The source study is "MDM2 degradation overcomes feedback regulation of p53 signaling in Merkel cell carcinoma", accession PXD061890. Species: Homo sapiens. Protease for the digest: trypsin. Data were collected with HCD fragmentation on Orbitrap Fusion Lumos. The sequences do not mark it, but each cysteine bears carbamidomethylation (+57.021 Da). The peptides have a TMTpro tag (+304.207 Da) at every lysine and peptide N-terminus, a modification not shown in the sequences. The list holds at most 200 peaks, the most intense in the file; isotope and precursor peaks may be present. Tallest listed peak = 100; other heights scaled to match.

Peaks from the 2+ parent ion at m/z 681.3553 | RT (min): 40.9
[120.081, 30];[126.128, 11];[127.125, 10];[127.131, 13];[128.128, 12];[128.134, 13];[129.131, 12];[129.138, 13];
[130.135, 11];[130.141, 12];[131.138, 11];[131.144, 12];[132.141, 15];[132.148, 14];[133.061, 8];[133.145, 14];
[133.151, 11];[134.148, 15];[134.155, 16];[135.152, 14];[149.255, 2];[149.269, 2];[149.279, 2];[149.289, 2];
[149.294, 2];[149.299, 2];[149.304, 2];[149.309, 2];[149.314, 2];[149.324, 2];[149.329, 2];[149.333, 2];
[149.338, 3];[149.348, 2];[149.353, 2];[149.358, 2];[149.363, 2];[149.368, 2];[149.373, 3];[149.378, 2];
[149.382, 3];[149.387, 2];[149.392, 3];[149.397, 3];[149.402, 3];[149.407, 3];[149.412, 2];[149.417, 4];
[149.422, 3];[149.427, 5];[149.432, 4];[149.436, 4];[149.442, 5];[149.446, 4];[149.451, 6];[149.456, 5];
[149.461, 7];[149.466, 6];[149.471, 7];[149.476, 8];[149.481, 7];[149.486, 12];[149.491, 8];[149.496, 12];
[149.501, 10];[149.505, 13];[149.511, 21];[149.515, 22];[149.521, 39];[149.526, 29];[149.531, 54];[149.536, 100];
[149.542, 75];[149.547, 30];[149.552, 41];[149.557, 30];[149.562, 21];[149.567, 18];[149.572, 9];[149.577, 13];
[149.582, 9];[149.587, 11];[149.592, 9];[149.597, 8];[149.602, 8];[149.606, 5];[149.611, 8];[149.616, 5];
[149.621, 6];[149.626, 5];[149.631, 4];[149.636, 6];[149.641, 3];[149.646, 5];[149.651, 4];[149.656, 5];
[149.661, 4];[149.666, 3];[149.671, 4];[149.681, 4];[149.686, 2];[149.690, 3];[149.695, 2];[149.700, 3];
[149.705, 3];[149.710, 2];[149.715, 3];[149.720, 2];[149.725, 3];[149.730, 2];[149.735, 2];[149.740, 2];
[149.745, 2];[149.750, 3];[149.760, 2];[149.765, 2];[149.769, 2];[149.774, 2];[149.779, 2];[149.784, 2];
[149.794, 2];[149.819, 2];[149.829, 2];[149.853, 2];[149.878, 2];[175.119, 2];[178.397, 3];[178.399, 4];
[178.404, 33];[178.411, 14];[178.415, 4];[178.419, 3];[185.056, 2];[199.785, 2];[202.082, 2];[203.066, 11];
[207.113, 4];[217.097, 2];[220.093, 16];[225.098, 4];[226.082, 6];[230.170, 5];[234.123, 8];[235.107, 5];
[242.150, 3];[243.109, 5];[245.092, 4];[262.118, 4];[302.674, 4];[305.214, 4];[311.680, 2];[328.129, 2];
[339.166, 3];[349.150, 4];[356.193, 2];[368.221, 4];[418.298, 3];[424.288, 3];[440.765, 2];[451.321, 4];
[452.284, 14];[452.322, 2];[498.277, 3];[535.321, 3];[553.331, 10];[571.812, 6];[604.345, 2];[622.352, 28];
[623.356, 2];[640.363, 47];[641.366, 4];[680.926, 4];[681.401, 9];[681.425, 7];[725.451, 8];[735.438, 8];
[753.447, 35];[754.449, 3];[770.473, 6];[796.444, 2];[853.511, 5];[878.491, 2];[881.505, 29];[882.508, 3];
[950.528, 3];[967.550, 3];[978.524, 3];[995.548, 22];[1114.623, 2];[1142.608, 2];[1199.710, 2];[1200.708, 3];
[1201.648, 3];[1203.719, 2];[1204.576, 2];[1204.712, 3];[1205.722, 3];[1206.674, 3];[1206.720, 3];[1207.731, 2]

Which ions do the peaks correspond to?
220.093 y2 +SN
452.284 b1 +F
553.331 b2 +T
640.363 b3 +S
753.447 b4 +L
881.505 b5 +Q
995.548 b6 +N
1142.608 b7 +F
202.082 y2-H2O
203.066 y2-NH3
349.150 y3-H2O
535.321 b2-H2O
622.352 b3-H2O
735.438 b4-H2O
978.524 b6-NH3
424.288 a1
725.451 a4
853.511 a5
967.550 a6
1114.623 a7
356.193 internal LQN
120.081 immonium F
305.214 intact tag
126.128 tag reporter
127.125 tag reporter
127.131 tag reporter
128.128 tag reporter
128.134 tag reporter
129.131 tag reporter
129.138 tag reporter
130.135 tag reporter
130.141 tag reporter
131.138 tag reporter
131.144 tag reporter
132.141 tag reporter
132.148 tag reporter
133.145 tag reporter
133.151 tag reporter
134.148 tag reporter
134.155 tag reporter
135.152 tag reporter
623.356 b3-H2O isotope
641.366 b3 isotope
754.449 b4 isotope
882.508 b5 isotope

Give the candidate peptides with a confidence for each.
1. FTSLQNFSN | 0.99

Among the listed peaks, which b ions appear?
b1, b2, b3, b4, b5, b6 and b7.